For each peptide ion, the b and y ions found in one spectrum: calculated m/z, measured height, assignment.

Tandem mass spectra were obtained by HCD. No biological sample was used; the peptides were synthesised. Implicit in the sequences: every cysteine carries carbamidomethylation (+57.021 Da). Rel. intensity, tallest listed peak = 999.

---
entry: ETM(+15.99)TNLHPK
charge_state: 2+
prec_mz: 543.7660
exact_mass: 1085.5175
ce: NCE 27
mz_values: [244.166,381.224,479.245,709.399,856.435,608.352,428.721,843.367,147.113]
intensity_values: [999,370,351,339,338,277,275,217,171]
ann: ["y(2)+","y(3)+","y(8)++","y(6)+","y(7)+","y(5)+","y(7)++","b(7)+","y(1)+"]

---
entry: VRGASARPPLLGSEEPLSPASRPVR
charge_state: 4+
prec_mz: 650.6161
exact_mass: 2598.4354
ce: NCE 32
mz_values: [760.913,540.320,782.096,175.119,349.706,696.391,741.389,809.439,809.115,951.526,797.931,634.686,631.870,865.981,391.735,604.841,909.497,739.410,371.240,503.301,435.251,256.177,712.878]
intensity_values: [999,696,344,342,270,260,249,215,207,196,167,155,122,117,105,103,102,101,101,71,60,55,46]
ann: ["b(15)++","y(10)++","y(23)+++","y(1)+","b(7)++","b(14)++","y(14)++","b(16)++","b(24)+++","y(18)++","y(15)++","y(18)+++","b(13)++","b(17)++","y(7)++","y(11)++","b(18)++","y(21)+++","y(3)+","b(10)++","y(8)++","b(2)+","y(13)++"]

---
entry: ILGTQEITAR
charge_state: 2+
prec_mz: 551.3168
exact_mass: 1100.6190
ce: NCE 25
mz_values: [875.458,227.175,494.775,717.389,589.330,988.542,347.204,818.437,460.288,284.197,385.245,438.233,359.198,409.722,246.156,642.346,175.119,513.303,755.430,856.477,927.515]
intensity_values: [999,356,256,146,121,101,83,74,70,60,37,28,25,25,24,18,15,15,11,4,3]
ann: ["y(8)+","b(2)+","y(9)++","y(6)+","y(5)+","y(9)+","y(3)+","y(7)+","y(4)+","b(3)+","b(4)+","y(8)++","y(6)++","y(7)++","y(2)+","b(6)+","y(1)+","b(5)+","b(7)+","b(8)+","b(9)+"]